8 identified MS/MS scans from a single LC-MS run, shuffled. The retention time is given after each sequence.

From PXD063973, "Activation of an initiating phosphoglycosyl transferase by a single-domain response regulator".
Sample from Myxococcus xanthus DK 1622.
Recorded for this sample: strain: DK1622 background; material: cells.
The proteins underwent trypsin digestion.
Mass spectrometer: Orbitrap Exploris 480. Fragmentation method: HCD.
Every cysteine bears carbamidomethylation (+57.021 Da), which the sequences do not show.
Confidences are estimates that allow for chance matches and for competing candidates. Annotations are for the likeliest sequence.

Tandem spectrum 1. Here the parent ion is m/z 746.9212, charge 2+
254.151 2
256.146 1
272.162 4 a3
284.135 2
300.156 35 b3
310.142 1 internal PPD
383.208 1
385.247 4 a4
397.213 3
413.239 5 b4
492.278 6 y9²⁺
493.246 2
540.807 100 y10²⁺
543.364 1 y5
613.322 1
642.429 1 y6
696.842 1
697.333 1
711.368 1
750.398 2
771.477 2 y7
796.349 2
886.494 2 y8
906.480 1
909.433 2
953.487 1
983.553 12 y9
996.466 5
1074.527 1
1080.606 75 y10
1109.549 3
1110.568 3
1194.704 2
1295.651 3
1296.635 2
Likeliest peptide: ADLLPPDEVAALLR [very high, 99%]
RT: 37.1 min

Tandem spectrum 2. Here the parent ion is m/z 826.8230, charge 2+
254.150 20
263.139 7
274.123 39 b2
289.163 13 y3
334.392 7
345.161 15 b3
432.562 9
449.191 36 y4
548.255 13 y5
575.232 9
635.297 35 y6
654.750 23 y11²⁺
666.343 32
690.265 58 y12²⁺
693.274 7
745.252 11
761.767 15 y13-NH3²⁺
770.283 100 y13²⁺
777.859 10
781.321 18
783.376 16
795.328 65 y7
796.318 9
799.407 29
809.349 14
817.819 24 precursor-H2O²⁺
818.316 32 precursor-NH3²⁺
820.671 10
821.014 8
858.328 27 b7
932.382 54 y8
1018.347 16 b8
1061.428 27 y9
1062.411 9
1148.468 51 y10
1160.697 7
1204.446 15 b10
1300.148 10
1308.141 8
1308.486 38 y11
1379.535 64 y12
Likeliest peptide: ICACSEHCSVCGGR [very high, 99%]
RT: 8.6 min

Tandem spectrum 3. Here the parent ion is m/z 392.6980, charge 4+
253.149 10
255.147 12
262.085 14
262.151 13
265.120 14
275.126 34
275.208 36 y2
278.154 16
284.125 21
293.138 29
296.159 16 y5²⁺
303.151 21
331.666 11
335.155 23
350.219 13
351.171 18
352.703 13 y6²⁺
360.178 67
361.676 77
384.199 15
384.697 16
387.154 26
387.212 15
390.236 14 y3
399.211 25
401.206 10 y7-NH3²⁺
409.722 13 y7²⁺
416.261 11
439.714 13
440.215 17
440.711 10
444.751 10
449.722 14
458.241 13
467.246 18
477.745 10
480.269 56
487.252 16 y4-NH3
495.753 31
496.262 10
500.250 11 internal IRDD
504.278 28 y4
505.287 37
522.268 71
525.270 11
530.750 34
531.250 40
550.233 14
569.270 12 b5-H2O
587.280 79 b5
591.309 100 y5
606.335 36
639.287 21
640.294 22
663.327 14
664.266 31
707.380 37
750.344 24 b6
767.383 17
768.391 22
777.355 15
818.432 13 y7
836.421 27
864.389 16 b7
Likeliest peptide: SIRDDYNISNDKK [very high, 99%]
RT: 11.6 min

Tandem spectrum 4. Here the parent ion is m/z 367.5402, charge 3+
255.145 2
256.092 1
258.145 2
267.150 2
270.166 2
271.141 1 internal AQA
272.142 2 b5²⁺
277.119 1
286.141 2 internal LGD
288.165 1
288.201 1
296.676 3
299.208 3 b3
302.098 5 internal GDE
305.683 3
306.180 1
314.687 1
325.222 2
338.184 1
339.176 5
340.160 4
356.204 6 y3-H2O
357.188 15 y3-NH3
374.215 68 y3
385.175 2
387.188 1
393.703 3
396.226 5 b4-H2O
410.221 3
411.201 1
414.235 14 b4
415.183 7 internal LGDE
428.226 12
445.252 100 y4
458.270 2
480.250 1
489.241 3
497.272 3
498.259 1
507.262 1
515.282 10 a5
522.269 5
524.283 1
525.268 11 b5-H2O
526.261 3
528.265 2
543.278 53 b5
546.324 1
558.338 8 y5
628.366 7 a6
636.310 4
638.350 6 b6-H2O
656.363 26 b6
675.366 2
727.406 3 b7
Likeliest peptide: KLGDELAQAR [very high, 99%]
RT: 13.9 min

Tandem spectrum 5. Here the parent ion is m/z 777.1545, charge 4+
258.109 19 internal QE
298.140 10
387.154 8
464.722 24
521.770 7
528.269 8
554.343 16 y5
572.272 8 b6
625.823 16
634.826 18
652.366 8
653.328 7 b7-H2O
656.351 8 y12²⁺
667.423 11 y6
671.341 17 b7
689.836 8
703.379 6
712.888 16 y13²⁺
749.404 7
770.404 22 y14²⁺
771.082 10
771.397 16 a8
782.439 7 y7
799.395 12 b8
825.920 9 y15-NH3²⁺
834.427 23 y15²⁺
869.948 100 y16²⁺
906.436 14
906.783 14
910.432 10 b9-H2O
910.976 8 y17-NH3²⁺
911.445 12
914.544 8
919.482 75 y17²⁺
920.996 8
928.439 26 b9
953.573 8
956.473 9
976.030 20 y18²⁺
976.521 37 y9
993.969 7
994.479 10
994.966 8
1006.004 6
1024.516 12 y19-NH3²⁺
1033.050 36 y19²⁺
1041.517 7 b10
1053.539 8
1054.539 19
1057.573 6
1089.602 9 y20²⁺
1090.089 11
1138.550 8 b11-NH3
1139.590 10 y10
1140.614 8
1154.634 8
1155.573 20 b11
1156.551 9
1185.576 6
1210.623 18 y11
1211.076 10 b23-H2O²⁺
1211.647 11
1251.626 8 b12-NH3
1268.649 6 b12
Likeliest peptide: QLADSGVQELNLVAQDLTAYGHDLPGRPK [very high, 99%]
RT: 36.5 min

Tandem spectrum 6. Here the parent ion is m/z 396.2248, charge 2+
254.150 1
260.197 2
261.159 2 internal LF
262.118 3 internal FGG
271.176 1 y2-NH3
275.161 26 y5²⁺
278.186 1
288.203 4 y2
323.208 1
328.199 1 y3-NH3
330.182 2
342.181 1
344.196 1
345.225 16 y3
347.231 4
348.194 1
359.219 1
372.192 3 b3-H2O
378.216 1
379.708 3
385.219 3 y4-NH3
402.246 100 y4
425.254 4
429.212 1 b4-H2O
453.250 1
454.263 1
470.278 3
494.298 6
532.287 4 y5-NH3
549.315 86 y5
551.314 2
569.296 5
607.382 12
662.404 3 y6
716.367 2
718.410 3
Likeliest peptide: ELFGGLR [very high, 99%]
RT: 23.9 min

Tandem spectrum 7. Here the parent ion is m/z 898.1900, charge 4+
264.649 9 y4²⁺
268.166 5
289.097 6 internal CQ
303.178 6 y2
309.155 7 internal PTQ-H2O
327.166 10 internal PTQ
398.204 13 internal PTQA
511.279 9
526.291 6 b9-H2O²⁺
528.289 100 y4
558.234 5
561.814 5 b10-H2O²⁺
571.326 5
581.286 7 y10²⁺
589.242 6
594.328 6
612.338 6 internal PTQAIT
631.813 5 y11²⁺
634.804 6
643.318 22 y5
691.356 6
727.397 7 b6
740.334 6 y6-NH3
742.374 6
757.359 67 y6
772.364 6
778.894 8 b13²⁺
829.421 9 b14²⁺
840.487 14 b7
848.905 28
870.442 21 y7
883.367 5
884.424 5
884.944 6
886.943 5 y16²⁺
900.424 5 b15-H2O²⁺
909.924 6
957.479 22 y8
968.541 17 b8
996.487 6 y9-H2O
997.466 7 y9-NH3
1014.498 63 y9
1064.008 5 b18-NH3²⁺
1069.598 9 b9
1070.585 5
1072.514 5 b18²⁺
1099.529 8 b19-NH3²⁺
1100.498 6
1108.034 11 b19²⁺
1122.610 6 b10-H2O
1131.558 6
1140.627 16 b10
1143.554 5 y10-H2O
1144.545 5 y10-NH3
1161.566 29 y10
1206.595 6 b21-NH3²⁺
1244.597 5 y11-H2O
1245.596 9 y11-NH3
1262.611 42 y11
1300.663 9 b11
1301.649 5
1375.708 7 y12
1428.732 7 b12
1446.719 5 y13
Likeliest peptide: LINEKELQTACQQTCPTQAITFGSLNDPQQR [very high, 99%]
RT: 26.9 min

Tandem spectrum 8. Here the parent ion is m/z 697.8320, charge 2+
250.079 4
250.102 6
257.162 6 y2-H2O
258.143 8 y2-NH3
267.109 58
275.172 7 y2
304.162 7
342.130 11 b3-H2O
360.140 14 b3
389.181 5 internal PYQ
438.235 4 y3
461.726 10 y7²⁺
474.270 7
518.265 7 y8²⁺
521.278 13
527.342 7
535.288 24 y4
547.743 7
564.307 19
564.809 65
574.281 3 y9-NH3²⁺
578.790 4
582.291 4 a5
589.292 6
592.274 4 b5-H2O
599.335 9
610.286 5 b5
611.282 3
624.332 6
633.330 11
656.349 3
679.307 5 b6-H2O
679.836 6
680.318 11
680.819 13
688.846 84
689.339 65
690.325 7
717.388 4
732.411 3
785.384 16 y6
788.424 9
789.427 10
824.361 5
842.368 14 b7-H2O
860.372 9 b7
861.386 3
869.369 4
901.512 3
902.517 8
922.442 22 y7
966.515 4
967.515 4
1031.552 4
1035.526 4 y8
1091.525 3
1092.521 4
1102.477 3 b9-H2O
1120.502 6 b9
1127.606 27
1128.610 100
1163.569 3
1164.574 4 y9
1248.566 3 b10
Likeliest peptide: ETEIHSYPYQK [very high, 99%]
Probable co-eluting peptide: EHPEIAKDIEGR/2 at m/z 697.36, with b2 267.11, y4 474.27, y5 589.29, y6 717.39, y7 788.42, y8 901.51, y10 1127.61
RT: 13.0 min